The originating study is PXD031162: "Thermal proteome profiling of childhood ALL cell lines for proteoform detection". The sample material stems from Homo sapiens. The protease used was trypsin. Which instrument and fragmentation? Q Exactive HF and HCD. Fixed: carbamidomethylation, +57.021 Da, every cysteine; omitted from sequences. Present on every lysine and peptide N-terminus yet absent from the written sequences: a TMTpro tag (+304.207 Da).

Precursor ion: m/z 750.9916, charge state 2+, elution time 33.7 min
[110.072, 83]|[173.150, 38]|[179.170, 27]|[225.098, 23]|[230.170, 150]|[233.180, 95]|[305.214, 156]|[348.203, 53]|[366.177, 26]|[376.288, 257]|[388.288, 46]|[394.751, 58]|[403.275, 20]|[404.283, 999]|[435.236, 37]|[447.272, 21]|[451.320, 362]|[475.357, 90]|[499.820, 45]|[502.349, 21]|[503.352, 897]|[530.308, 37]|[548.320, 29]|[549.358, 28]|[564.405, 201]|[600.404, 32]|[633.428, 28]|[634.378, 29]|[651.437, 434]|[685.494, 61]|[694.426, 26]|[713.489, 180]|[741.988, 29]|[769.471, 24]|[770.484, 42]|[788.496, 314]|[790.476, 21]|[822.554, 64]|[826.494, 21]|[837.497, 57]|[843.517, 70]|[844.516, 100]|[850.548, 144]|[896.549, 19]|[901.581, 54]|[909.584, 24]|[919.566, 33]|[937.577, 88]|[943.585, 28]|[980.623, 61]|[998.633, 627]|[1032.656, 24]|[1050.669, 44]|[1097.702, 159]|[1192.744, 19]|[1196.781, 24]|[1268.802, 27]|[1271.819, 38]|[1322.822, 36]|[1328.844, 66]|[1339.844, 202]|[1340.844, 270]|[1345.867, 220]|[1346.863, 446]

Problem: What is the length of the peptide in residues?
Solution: 8 residues long.

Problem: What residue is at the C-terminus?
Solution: K = lysine.

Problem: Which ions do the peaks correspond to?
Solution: 451.320 y1+ +K, 564.405 y2+ +L, 651.437 y3+ +S, 788.496 y4+ +H, 394.751 y4++, 901.581 y5+ +L, 998.633 y6+ +P, 499.820 y6++, 1097.702 y7+ +V, 549.358 y7++, 404.283 b1+ +V, 503.352 b2+ +V, 600.404 b3+ +P, 713.489 b4+ +L, 850.548 b5+ +H, 937.577 b6+ +S, 1050.669 b7+ +L, 633.428 y3-H2O+, 770.484 y4-H2O+, 980.623 y6-H2O+, 919.566 b6-H2O+, 1032.656 b7-H2O+, 376.288 a1+, 475.357 a2+, 685.494 a4+, 822.554 a5+, 909.584 a6+, 741.988 prec-H2O++, 225.098 internal-HS, 348.203 internal-PLH, 435.236 internal-PLHS, 447.272 internal-VPLH, 548.320 internal-PLHSL, 110.072 imm. H, 305.214 intact tag

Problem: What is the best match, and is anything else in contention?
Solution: VVPLHSLK, 99%

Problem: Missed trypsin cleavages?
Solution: There are none.